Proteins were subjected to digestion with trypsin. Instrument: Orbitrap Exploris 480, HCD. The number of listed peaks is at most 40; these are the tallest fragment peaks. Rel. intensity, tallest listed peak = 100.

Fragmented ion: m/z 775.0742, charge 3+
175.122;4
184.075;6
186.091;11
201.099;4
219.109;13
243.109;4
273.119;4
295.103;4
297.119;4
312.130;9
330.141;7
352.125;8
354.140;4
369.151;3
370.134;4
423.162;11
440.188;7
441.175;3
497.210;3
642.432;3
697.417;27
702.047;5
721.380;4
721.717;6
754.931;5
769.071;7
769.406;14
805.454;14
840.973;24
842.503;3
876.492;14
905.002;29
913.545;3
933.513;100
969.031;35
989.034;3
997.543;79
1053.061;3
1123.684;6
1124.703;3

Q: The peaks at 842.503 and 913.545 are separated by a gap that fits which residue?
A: Observed difference: 71.042. Matching residue: alanine (A). Residue mass: 71.037.

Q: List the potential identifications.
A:
#1 GSGQGAGGAATDNRPIAAEILQLR - 0.99

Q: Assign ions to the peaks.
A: [(642.432, "y5"), (842.503, "y7 +AE"), (913.545, "y8 +A"), (1123.684, "y10 +PI"), (697.417, "y12^2+ +NR"), (754.931, "y13^2+ +D"), (805.454, "y14^2+ +T"), (840.973, "y15^2+ +A"), (876.492, "y16^2+ +A"), (905.002, "y17^2+ +G"), (933.513, "y18^2+ +G"), (969.031, "y19^2+ +A"), (997.543, "y20^2+ +G"), (330.141, "b4"), (989.034, "y20-NH3^2+"), (1053.061, "y21-NH3^2+"), (312.130, "b4-H2O"), (369.151, "b5-H2O"), (370.134, "b5-NH3"), (440.188, "b6-H2O"), (441.175, "b6-NH3"), (497.210, "b7-H2O"), (769.071, "p-H2O^3+"), (769.406, "p-NH3^3+"), (243.109, "int(GQG)"), (273.119, "int(SGQ)")]

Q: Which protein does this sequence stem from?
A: Peptidyl-dipeptidase Dcp, Metallo peptidase, MEROPS family M03A (Pden_1944, A1B3E3), residues 243 to 266.

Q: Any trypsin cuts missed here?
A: No site was missed.

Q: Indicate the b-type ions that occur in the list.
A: b4.